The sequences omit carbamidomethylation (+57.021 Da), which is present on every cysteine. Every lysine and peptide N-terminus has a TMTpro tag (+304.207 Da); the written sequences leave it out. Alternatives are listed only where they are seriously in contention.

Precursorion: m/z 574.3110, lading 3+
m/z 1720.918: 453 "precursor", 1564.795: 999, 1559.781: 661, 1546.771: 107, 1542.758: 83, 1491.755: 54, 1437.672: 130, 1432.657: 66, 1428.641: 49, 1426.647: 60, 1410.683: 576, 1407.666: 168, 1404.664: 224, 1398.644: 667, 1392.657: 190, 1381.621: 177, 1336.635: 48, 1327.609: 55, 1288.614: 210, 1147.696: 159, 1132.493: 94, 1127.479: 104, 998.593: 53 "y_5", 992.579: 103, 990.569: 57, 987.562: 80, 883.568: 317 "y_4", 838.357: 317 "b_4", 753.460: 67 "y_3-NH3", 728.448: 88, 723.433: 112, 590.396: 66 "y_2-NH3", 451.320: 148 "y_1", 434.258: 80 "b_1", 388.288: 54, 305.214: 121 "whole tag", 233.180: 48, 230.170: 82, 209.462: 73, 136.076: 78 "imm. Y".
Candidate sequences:
* ECEDIYRK | 99%
Modifications: only the fixed ones; Precursor error: +0.0 ppm; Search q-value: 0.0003; Source protein: Fibrinogen beta chain (FGB, A0A9F2RBZ6); Protein positions: 248-255; Neutral mass: 1719.911 Da; Stretches of unproven order: C2-E3, I5-R7

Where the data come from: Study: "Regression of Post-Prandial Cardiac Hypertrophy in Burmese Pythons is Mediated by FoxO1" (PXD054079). Sample organism: Python bivittatus. Conditions of this sample: material: heart ventricle tissue; mixed: pooled feeding timepoints (TMT multiplex). The proteins had been digested by trypsin. Measurements were performed with Q Exactive HF-X as the instrument. Fragments with a clear isotope pattern were recalculated as singly charged ions.